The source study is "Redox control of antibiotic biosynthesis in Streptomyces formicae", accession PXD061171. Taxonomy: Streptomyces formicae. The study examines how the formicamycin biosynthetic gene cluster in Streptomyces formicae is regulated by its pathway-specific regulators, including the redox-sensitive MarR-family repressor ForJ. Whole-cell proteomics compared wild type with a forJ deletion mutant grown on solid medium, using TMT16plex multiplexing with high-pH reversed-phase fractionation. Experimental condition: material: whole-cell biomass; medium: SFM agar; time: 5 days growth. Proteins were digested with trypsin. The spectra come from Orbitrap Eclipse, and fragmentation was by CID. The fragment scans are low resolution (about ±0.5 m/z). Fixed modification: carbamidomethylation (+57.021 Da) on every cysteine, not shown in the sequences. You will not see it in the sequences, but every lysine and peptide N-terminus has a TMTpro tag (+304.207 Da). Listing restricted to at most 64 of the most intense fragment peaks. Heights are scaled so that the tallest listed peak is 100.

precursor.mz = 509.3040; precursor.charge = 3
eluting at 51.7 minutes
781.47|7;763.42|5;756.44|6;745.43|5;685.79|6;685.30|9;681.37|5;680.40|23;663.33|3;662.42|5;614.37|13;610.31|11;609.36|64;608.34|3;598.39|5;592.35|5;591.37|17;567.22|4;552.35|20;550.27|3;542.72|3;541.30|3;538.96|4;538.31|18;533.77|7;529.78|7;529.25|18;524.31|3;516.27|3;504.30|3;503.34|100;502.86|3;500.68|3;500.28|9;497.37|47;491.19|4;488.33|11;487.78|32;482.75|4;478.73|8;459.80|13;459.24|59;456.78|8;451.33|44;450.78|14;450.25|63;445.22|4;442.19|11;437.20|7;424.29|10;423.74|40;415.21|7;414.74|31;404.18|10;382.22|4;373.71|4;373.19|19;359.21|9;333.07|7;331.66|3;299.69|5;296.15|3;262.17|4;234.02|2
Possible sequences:
- HVGFTAGTK - 0.99
Monoisotopic mass: 1524.8910 Da | Precursor error: -0.5 ppm | Matched intensity: 68% | Backbone bonds with an ion: 8 of 8 | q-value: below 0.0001 | Taxon: Streptomyces formicae | Neutral mass: 1524.890 Da | Residues whose order the peaks leave open: none
Assignments: 373.19 b(4)^2, 414.74 b(5)-H2O^2, 423.74 b(5)^2, 442.19 b(1), 450.25 b(6)-H2O^2, 451.33 y(1), 459.24 b(6)^2, 478.73 b(7)-H2O^2, 487.78 b(7)^2, 503.34 p-H2O^3, 529.25 b(8)-H2O^2, 538.31 b(8)^2, 541.30 b(2), 552.35 y(2), 591.37 y(3)-H2O, 598.39 b(3), 609.36 y(3), 610.31 y(3) M+1, 680.40 y(4), 681.37 y(4) M+1, 745.43 b(4), 781.47 y(5)